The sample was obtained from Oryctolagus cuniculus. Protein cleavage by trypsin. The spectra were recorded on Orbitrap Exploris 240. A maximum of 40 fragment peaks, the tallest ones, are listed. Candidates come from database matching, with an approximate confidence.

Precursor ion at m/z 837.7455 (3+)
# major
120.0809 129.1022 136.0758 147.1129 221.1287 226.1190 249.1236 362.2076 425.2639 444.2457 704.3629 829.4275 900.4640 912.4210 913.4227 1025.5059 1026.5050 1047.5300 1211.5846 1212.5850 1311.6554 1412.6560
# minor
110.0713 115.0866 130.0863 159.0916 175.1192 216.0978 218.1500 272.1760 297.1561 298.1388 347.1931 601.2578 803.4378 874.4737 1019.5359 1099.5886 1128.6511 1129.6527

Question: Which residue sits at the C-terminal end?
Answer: K, that is, lysine.

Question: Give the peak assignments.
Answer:
147.1129 → y1
218.1500 → y2
347.1931 → y3
444.2457 → y4
704.3629 → y6
803.4378 → y7
874.4737 → y8
1099.5886 → y10
829.4275 → b7
900.4640 → b8
1047.5300 → b9
1412.6560 → b12
129.1022 → y1-H2O
130.0863 → y1-NH3
1025.5059 → b18-H2O²⁺
1019.5359 → a9
226.1190 → int. PQ
297.1561 → int. PQA
298.1388 → int. PEA
120.0809 → immonium F
136.0758 → immonium Y

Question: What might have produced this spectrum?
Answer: RGPFELEAFYSDPQAVPYPEAK (high)
Looks chimeric with: TFLVWINEEDHLR/2 at m/z 836.43, with y1 175.1192, b2 249.1236, b3 362.2076, y3 425.2639, y7 912.4210, y9 1211.5846